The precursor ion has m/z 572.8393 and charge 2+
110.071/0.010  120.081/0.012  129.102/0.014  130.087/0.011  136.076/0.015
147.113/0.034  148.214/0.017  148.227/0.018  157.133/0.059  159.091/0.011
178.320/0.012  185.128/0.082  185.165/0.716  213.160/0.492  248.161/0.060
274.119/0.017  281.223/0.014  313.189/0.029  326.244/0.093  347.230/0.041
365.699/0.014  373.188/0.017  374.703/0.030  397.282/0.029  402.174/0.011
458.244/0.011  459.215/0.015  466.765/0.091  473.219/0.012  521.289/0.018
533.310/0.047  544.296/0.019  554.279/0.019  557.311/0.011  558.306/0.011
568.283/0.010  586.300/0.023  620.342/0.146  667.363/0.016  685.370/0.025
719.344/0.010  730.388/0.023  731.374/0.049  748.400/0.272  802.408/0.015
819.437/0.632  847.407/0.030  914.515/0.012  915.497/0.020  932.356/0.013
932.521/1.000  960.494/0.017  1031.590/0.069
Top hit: LVIAQSWVTK 99%
Molecular formula: C54H89N13O14; Error: -1.0 ppm; Matched intensity: 92%; Bond coverage: 9 of 9; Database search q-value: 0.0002; Precursor neutral mass: 1143.664 Da; Stretches of unproven order: none
Ions assigned:
y1-H2O: 129.10
y1-NH3: 130.09
y1: 147.11
int IA-CO: 157.13
imm W: 159.09
int IA: 185.13
a2: 185.17
b2: 213.16
y2: 248.16
int SW: 274.12
int IAQ: 313.19
b3: 326.24
y3: 347.23
y6-H2O^2: 365.70
int SWV: 373.19
y6^2: 374.70
b4: 397.28
y8^2: 466.77
int AQSW: 473.22
y4: 533.31
y5: 620.34
y6-H2O: 730.39
y6-NH3: 731.37
y6: 748.40
y7-NH3: 802.41
y7: 819.44
y8-H2O: 914.52
y8-NH3: 915.50
y8: 932.52
y9: 1031.59

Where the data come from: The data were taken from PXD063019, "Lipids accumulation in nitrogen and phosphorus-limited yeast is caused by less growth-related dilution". Organisms in this study: Yarrowia lipolytica and Rhodotorula toruloides. Recorded for this sample: strain: IFO0880; material: cells; method: label-free data-dependent acquisition, Orbitrap Fusion Lumos. Enzyme used for proteolysis: trypsin. Fragmentation was done with HCD.